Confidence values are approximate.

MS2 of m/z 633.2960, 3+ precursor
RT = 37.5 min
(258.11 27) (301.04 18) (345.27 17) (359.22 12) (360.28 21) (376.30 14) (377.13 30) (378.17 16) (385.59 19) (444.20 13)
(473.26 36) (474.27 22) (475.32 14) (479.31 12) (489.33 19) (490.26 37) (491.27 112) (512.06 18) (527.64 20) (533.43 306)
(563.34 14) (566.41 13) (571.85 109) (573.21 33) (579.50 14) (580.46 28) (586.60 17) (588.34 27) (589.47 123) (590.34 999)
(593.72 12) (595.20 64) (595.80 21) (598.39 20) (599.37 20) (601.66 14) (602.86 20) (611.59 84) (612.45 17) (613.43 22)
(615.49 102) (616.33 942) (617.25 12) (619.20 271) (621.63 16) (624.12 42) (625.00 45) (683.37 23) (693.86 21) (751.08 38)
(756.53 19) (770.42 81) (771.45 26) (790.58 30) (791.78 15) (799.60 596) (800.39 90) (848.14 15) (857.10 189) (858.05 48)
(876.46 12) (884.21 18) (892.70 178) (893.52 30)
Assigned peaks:
616.33 y5
799.60 y15^2
533.43 y15^3
857.10 y16^2
892.70 y17^2
589.47 y17-18^3
571.85 y16^3
770.42 y7
751.08 y14^2
258.11 y2-17
771.45 y7 M+1
693.86 y13^2
598.39 y5-18
617.25 y5 M+1
Best candidate: (carb)-AADPNSGGRQMPGHFGQK 85%
Mods: carbamylation on the N-terminus; Calculated monoisotopic mass: 1896.8649 Da; Mass error: +0.7 ppm; Bond coverage: 7 of 17; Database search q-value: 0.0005; From protein: 2-oxoisovalerate dehydrogenase subunit alpha (bfmBAA, P37940); Protein positions: 97-114; Protein's organism: Bacillus subtilis; Residues whose order the peaks leave open: S6-M11, P12-G13, H14-K18

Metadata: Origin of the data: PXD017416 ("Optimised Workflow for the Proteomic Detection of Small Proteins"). The sample derives from Bacillus subtilis subsp. subtilis str. 168. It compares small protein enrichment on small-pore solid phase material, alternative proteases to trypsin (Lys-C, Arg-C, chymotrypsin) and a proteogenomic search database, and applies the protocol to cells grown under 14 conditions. Protease: trypsin. Fragment ions were generated by CID. Low-resolution MS/MS; allow 0.5 m/z on fragment masses.